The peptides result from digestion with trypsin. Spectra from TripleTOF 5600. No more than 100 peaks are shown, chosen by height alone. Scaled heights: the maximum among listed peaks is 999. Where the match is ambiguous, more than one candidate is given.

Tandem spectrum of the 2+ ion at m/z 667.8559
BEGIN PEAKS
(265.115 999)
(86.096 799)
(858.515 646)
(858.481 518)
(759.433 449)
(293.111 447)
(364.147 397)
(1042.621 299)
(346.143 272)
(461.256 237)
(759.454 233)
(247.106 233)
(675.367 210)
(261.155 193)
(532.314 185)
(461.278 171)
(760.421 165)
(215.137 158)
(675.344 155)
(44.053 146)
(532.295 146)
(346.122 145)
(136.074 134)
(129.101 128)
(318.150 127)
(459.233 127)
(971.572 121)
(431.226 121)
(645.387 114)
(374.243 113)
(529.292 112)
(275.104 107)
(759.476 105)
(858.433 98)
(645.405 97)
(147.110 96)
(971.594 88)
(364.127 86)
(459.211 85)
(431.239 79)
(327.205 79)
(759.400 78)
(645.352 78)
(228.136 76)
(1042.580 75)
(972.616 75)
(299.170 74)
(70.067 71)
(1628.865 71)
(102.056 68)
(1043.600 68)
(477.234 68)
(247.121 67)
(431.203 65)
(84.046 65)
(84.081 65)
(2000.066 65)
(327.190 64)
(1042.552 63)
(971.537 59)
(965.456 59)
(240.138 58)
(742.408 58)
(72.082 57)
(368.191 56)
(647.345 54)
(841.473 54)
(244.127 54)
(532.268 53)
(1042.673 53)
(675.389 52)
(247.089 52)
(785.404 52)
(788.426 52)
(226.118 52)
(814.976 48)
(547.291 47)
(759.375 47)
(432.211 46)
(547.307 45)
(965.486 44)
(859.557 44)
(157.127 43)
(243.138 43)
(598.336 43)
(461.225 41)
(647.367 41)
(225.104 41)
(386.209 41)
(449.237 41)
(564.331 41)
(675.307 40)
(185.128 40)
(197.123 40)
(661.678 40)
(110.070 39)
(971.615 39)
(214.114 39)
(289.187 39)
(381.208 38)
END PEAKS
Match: EYAIVNLASLNK
Estimated confidence: 0.99
Chemical formula: C60H99N15O19
Theoretical neutral mass: 1333.7242 Da
Mass error: -20.2 ppm
Share of listed intensity explained: 54%
From protein: Large ribosomal subunit protein uL15 (rplO, A5VLI6)
Species: Limosilactobacillus reuteri
Explained peaks:
147.11: y1+ +K
261.16: y2+ +N
374.24: y3+ +L
461.28: y4+ +S
532.31: y5+ +A
645.39: y6+ +L
759.43: y7+ +N
858.52: y8+ +V
971.59: y9+ +I
1042.62: y10+ +A
293.11: b2+ +EY
364.15: b3+ +A
477.23: b4+ +I
129.10: y1-H2O+
244.13: y2-NH3+
742.41: y7-NH3+
841.47: y8-NH3+
275.10: b2-H2O+
346.14: b3-H2O+
459.23: b4-H2O+
785.40: b7-H2O+
102.06: a1+
265.12: a2+
449.24: a4+
185.13: int(AI)
228.14: int(NL)
299.17: int(NLA)
327.21: int(IVN)
386.21: int(NLAS)
72.08: immonium V
84.05: immonium E-H2O
84.08: immonium K-NH3
86.10: immonium L/I
136.07: immonium Y